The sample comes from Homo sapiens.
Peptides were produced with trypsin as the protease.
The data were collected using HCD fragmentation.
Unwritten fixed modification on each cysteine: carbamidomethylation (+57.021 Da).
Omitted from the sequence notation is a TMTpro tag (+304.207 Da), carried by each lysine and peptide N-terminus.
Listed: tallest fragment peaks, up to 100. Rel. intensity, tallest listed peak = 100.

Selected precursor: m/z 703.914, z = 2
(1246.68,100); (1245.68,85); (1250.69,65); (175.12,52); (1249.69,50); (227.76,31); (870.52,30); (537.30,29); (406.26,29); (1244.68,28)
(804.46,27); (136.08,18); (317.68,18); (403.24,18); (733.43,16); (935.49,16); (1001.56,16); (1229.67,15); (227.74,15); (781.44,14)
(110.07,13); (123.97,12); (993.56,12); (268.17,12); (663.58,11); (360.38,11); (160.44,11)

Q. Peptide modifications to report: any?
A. Nope.

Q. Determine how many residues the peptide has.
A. Peptide length = 10 residues.

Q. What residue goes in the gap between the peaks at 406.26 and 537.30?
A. Between the peaks lies a gap of 131.04, matching methionine (M), for which the residue mass is 131.04.

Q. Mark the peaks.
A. {"y1": 175.12, "y8": 870.52, "y9": 1001.56, "b1": 406.26, "b2": 537.30, "b4": 733.43, "b5": 804.46, "int(PVA)": 268.17}

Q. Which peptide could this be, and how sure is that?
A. TMPVAMALLR
Match probability: 99%